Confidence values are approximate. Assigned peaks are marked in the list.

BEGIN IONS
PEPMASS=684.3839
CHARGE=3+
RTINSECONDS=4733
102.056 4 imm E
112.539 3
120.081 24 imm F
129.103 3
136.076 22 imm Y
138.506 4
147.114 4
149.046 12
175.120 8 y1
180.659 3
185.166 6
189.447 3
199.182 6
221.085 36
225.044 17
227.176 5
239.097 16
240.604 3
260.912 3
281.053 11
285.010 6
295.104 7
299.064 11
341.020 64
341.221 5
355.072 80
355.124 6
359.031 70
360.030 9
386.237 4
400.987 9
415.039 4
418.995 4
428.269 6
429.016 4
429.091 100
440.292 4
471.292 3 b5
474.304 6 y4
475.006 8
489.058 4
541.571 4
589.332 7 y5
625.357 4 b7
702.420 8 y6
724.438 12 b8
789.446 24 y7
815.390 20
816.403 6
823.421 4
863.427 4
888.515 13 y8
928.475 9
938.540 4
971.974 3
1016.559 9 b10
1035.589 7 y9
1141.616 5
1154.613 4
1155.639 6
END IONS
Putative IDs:
- AGTKLPGVYEFVSLDSLVR (99%)
Modified residues: none
Calculated monoisotopic mass: 2050.1099 Da
Share of listed intensity explained: 20%
Cleavages seen: 10 of 18
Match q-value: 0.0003
Protein match: Large ribosomal subunit protein uL16m (MRPL16, P38064)
Protein positions: 168-186
Organism: Saccharomyces cerevisiae
Residues whose order the peaks leave open: A1-L5, P6-G7, Y9-E10, S16-V18

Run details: The material is from Saccharomyces cerevisiae. The sample: material: mitochondria; genotype: fmp40 deletion; method: Orbitrap Exploris 480, DDA positive mode. Protease for the digest: trypsin. These are HCD spectra.